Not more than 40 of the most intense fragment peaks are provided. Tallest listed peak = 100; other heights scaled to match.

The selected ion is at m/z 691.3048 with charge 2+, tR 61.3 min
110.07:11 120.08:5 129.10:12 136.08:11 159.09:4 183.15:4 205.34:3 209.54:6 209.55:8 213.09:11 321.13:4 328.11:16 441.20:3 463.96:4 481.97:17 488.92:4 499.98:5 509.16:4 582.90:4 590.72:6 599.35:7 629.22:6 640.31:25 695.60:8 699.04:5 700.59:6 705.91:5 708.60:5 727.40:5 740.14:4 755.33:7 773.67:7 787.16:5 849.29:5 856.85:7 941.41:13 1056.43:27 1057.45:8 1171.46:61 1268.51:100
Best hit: LPDDWDNRTSY - 0.99
Modifications: none
Chemical formula: C60H84N16O22
Monoisotopic mass: 1380.5946 Da
Bond coverage: 6 of 10
Organism: Homo sapiens
Annotated peaks: Y immonium (136.08), W immonium (159.09), a2 (183.15), int PD (213.09), int PDD (328.11), b4 (441.20), int PDDWD (629.22), y5 (640.31), y6 (755.33), y7 (941.41), y8 (1056.43), y9 (1171.46), y10 (1268.51)

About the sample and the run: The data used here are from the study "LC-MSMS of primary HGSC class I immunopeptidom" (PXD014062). The sample originates from Homo sapiens. Sample details: material: ovarian tumor tissue; clinical group: high-grade serous ovarian carcinoma; extract: MHC class I immunoprecipitated peptides (W6/32). Enzyme: none (no digestion step). The instrument used was Q Exactive HF.